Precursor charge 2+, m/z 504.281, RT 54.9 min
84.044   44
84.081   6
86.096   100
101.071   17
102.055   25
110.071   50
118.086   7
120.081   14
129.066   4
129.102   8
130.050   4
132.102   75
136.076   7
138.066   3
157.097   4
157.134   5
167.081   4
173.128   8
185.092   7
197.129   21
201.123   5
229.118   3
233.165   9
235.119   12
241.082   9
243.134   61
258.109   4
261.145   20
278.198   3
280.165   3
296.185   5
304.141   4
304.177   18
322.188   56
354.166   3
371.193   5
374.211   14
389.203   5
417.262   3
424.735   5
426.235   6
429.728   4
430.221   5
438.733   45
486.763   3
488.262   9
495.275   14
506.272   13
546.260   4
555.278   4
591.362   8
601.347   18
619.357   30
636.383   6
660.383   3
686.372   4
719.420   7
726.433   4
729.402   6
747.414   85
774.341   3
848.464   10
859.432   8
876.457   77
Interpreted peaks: y1 +L (132.102) | y2 +E (261.145) | y3 +Q (389.203) | y6 +PSI (686.372) | b3 +ALH (322.188) | b5 +PS (506.272) | b6 +I (619.357) | b7 +Q (747.414) | b7++ (374.211) | b8 +E (876.457) | b8++ (438.733) | y2-H2O (243.134) | y3-H2O (371.193) | b3-H2O (304.177) | b5-H2O (488.262) | b6-H2O (601.347) | b7-H2O (729.402) | b8-NH3 (859.432) | b8-H2O++ (429.728) | b8-NH3++ (430.221) | a2 (157.134) | a6 (591.362) | a7 (719.420) | a8 (848.464) | precursor-H2O++ (495.275) | int(PS-CO) (157.097) | int(PS-H2O) (167.081) | int(SI-CO) (173.128) | int(PS) (185.092) | int(SI) (201.123) | int(HP) (235.119) | int(QE) (258.109) | int(PSIQ) (426.235) | int(PSIQE) (555.278) | immonium E-H2O (84.044) | immonium L/I (86.096) | immonium Q (101.071) | immonium E (102.055) | immonium H (110.071)
Match: ALHPSIQEL, 99%
Modified residues: none; Calculated monoisotopic mass: 1006.5447 Da; Share of listed intensity explained: 86%; Cleavages seen: 5 of 8; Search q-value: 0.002; Species: Homo sapiens; Measured neutral mass: 1006.547 Da; Residues the ladder does not order: A1-H3, P4-S5

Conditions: The analysed material came from Homo sapiens. Conditions of this sample: run type: fraction series; strain: SK-N-MC expressing HLA-A*02:01; material: cells; health: Ewing sarcoma; treatment: interferon gamma; dose: 100 IU/mL; time: 24 h; extract: HLA class I peptides (bb7.2 immunoprecipitation); fraction: 9. Which protease was used? None; the peptides were measured undigested. Fragment spectra were generated by HCD and measured on Orbitrap Fusion.